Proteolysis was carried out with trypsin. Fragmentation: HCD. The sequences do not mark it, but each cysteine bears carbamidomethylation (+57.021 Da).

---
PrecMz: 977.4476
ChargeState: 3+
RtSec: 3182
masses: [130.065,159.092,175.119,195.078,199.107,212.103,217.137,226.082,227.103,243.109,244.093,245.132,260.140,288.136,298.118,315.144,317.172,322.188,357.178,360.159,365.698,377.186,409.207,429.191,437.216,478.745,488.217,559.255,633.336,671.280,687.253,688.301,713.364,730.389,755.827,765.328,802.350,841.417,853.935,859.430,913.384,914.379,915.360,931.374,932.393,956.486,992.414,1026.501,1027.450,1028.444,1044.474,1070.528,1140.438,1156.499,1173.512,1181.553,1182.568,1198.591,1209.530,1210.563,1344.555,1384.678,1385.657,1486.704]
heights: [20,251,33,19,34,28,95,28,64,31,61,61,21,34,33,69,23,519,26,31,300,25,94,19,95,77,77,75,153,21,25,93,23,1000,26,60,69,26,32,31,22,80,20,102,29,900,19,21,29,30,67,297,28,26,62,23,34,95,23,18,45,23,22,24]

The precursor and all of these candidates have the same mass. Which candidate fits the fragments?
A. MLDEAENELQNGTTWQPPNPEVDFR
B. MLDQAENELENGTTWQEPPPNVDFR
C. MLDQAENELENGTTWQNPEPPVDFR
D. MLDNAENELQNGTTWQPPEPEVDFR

Pick C, MLDQAENELENGTTWQNPEPPVDFR. Matched ions (b and y): 10 for A, 16 for B, 20 for C and 5 for D.

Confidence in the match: near certain, 99%
What each peak is: 159.092 is W immonium; 175.119 is y1; 199.107 is PE-CO internal; 212.103 is NP internal; 217.137 is a2; 227.103 is PE internal; 243.109 is QN internal; 244.093 is DQ internal; 245.132 is b2; 260.140 is TW-CO internal; 288.136 is TW internal; 315.144 is WQ internal; 317.172 is y5++; 322.188 is y2; 357.178 is LDQ internal; 360.159 is b3; 365.698 is y6++; 409.207 is PPVD internal; 429.191 is WQN internal; 437.216 is y3; 478.745 is y8++; 488.217 is b4; 559.255 is b5; 633.336 is y5; 688.301 is b6; 713.364 is y6-NH3; 730.389 is y6; 841.417 is y7-H2O; 859.430 is y7; 956.486 is y8; 1027.450 is b9-NH3; 1028.444 is b9-NH3 M+1; 1044.474 is b9; 1070.528 is y9; 1173.512 is b10; 1181.553 is y10-NH3; 1198.591 is y10; 1384.678 is y11